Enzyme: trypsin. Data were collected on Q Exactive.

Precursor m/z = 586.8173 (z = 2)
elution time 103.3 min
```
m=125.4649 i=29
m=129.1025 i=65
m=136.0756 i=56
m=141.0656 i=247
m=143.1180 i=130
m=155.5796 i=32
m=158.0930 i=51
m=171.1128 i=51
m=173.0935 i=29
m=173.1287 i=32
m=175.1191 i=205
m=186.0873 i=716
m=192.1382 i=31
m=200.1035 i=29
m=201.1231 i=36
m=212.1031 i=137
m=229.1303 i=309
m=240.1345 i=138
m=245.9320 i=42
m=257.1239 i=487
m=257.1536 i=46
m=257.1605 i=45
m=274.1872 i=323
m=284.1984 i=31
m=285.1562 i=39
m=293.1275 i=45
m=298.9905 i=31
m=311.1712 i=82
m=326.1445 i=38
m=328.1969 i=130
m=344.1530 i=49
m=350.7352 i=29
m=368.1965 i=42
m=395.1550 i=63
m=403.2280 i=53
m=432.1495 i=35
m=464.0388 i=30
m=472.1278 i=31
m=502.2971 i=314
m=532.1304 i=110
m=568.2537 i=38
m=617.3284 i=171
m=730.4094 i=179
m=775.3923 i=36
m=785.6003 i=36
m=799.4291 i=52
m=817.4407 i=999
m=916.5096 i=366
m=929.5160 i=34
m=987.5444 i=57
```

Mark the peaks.
175.12 (y1), 274.19 (y2), 403.23 (y3), 502.30 (y4), 617.33 (y5), 730.41 (y6), 817.44 (y7), 916.51 (y8), 987.54 (y9), 186.09 (b3), 257.12 (b4), 257.16 (y2-NH3), 799.43 (y7-H2O), 158.09 (a3), 229.13 (a4), 143.12 (internal AV-CO), 171.11 (internal AV), 173.13 (internal SL-CO), 200.10 (internal GAA), 201.12 (internal SL)

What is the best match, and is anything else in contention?
GGAAVSLDVEVR (99%)